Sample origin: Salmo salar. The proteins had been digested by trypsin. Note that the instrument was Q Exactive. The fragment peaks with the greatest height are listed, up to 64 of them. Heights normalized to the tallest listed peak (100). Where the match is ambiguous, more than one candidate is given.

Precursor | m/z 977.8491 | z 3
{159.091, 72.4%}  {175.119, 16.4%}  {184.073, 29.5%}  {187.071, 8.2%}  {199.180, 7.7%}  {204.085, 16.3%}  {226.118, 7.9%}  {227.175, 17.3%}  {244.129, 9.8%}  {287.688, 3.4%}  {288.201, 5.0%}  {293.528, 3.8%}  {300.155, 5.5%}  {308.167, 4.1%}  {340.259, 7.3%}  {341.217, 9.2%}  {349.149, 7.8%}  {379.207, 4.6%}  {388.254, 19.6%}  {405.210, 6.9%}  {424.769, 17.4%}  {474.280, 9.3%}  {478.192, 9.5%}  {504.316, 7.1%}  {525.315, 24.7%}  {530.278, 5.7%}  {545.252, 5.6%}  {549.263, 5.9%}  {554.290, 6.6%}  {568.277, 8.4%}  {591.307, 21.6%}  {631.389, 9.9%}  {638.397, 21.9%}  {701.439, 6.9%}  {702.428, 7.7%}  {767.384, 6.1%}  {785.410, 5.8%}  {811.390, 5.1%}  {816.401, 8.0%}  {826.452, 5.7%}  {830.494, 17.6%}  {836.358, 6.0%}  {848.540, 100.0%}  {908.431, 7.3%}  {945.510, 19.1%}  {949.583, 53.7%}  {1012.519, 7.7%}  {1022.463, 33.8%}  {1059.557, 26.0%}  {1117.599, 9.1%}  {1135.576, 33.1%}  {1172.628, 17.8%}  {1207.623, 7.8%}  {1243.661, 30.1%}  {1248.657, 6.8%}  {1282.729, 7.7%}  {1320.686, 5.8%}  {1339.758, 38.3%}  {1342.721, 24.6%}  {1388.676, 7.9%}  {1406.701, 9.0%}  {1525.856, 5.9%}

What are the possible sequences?
1. KDSFISTENLLASWGFWTPLLHGLAK [99%]

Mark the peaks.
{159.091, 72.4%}[imm(W)]  {175.119, 16.4%}[?]  {184.073, 29.5%}[?]  {187.071, 8.2%}[?]  {199.180, 7.7%}[int LL-CO]  {204.085, 16.3%}[?]  {226.118, 7.9%}[b2-H2O]  {227.175, 17.3%}[int LL]  {244.129, 9.8%}[b2]  {287.688, 3.4%}[?]  {288.201, 5.0%}[?]  {293.528, 3.8%}[?]  {300.155, 5.5%}[?]  {308.167, 4.1%}[?]  {340.259, 7.3%}[?]  {341.217, 9.2%}[int NLL]  {349.149, 7.8%}[?]  {379.207, 4.6%}[int HGLA]  {388.254, 19.6%}[y4]  {405.210, 6.9%}[?]  {424.769, 17.4%}[y8++]  {474.280, 9.3%}[?]  {478.192, 9.5%}[?]  {504.316, 7.1%}[?]  {525.315, 24.7%}[y5]  {530.278, 5.7%}[?]  {545.252, 5.6%}[?]  {549.263, 5.9%}[?]  {554.290, 6.6%}[?]  {568.277, 8.4%}[b10++]  {591.307, 21.6%}[b5]  {631.389, 9.9%}[int PLLHGL]  {638.397, 21.9%}[y6]  {701.439, 6.9%}[?]  {702.428, 7.7%}[?]  {767.384, 6.1%}[?]  {785.410, 5.8%}[?]  {811.390, 5.1%}[?]  {816.401, 8.0%}[b15-H2O++]  {826.452, 5.7%}[?]  {830.494, 17.6%}[?]  {836.358, 6.0%}[?]  {848.540, 100.0%}[y8]  {908.431, 7.3%}[b8]  {945.510, 19.1%}[?]  {949.583, 53.7%}[y9]  {1012.519, 7.7%}[?]  {1022.463, 33.8%}[b9]  {1059.557, 26.0%}[?]  {1117.599, 9.1%}[?]  {1135.576, 33.1%}[b10]  {1172.628, 17.8%}[?]  {1207.623, 7.8%}[?]  {1243.661, 30.1%}[?]  {1248.657, 6.8%}[b11]  {1282.729, 7.7%}[y11]  {1320.686, 5.8%}[?]  {1339.758, 38.3%}[y12]  {1342.721, 24.6%}[?]  {1388.676, 7.9%}[?]  {1406.701, 9.0%}[b13]  {1525.856, 5.9%}[y13]

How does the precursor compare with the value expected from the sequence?
Error in ppm: -2.6 (calculated m/z 977.8516).

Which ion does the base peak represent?
The peak at m/z 848.540 comes from y8, that is, the last 8 residues (PLLHGLAK), charge 1+.